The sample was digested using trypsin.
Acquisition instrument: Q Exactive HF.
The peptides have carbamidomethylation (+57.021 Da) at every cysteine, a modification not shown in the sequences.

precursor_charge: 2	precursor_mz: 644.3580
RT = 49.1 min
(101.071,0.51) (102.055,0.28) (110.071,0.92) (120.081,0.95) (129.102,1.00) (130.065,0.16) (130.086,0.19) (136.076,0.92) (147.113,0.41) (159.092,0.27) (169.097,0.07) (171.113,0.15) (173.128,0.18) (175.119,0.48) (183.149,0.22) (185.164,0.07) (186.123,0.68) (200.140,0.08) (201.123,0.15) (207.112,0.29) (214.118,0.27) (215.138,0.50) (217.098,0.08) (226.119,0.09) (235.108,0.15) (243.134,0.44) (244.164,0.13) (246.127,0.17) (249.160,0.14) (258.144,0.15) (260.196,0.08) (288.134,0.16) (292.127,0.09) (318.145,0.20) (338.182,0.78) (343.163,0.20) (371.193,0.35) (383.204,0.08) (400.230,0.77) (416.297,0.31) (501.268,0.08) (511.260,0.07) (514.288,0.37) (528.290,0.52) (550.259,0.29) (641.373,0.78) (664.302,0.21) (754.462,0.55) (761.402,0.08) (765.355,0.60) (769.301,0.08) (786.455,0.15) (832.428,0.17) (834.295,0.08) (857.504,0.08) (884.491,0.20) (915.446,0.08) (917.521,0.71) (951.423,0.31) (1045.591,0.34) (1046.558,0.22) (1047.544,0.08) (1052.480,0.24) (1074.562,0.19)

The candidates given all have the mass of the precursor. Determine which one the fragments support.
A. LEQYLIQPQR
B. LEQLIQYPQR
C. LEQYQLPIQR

(A)
b and y ion matches: 8 for A, 6 for B and 6 for C.

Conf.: confident, 99%
Explained peaks: 101.07: Imm-Q; 102.06: Imm-E; 136.08: Imm-Y; 175.12: y1; 215.14: a2; 243.13: b2; 371.19: b3; 383.20: y3-NH3; 400.23: y3; 511.26: y4-NH3; 528.29: y4; 641.37: y5; 754.46: y6; 917.52: y7
Probable co-eluting peptide: FSTWTNPDYR, charge 2, m/z 643.79; its peaks: 235.11: b2; 338.18: y2; 550.26: y4; 664.30: y5; 765.36: y6; 1052.48: y8